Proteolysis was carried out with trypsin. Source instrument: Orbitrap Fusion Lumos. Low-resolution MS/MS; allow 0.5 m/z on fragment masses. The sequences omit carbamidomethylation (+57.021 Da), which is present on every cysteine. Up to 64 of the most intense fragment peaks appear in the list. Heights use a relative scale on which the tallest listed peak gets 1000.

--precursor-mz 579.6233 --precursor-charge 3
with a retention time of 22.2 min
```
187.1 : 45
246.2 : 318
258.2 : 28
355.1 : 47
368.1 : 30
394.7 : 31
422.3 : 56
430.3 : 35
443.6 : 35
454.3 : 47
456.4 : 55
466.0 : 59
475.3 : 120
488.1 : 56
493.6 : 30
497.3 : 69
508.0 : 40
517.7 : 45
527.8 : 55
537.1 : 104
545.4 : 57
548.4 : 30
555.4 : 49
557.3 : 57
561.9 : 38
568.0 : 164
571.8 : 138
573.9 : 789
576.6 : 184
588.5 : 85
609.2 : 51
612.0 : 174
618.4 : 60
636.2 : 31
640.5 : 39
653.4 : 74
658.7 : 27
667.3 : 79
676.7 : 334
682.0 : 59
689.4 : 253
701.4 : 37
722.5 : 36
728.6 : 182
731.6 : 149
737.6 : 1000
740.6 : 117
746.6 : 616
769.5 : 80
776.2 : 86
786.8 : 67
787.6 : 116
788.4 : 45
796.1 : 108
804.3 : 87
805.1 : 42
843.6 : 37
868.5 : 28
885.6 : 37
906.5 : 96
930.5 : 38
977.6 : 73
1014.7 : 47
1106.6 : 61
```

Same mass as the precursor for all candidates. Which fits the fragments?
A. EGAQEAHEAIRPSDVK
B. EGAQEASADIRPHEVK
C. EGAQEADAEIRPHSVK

Candidate A: EGAQEAHEAIRPSDVK. Count the b and y ions that match: 17 for A, 14 for B and 13 for C.

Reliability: 99%
Peak annotations: 246.2 -> y(2) | 545.4 -> y(5) | 701.4 -> y(6) | 885.6 -> y(8) | 1014.7 -> y(9) | 508.0 -> y(9)^2 | 576.6 -> y(10)^2 | 612.0 -> y(11)^2 | 676.7 -> y(12)^2 | 740.6 -> y(13)^2 | 776.2 -> y(14)^2 | 804.3 -> y(15)^2 | 537.1 -> y(15)^3 | 187.1 -> b(2) | 258.2 -> b(3) | 746.6 -> b(14)^2 | 796.1 -> b(15)^2 | 430.3 -> y(4)-H2O | 731.6 -> y(13)-H2O^2 | 368.1 -> b(4)-H2O | 906.5 -> b(9)-NH3 | 737.6 -> b(14)-H2O^2 | 573.9 -> precursor-H2O^3